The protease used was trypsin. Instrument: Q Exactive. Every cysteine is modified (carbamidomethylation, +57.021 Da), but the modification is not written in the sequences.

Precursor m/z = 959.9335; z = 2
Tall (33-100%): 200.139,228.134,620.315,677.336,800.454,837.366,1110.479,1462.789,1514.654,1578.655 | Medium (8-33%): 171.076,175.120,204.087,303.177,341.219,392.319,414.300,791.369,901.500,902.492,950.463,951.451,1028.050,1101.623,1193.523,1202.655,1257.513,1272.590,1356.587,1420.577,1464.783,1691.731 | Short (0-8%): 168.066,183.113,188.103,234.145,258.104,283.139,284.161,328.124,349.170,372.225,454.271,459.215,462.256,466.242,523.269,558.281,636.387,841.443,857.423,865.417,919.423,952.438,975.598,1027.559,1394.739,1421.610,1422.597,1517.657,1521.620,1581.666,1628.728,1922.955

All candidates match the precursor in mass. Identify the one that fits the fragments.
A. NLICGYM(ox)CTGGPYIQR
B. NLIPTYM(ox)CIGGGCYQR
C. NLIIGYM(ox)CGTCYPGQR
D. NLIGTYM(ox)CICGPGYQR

Candidate D: NLIGTYM(ox)CICGPGYQR. Matches among the b and y ions: 7 for A, 7 for B, 7 for C and 16 for D.

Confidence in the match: 99%
Peak identities: 175.120 -> y1+, 200.139 -> a2+, 228.134 -> b2+, 303.177 -> y2+, 341.219 -> b3+, 466.242 -> y3+, 523.269 -> y4+, 620.315 -> y5+, 677.336 -> y6+, 791.369 -> b7-H2O+, 837.366 -> y7+, 950.463 -> y8+, 1110.479 -> y9+, 1193.523 -> y10-CH4SO+, 1257.513 -> y10+, 1356.587 -> y11-CH4SO+, 1420.577 -> y11+, 1514.654 -> y13-CH4SO+, 1521.620 -> y12+, 1578.655 -> y13+, 1691.731 -> y14+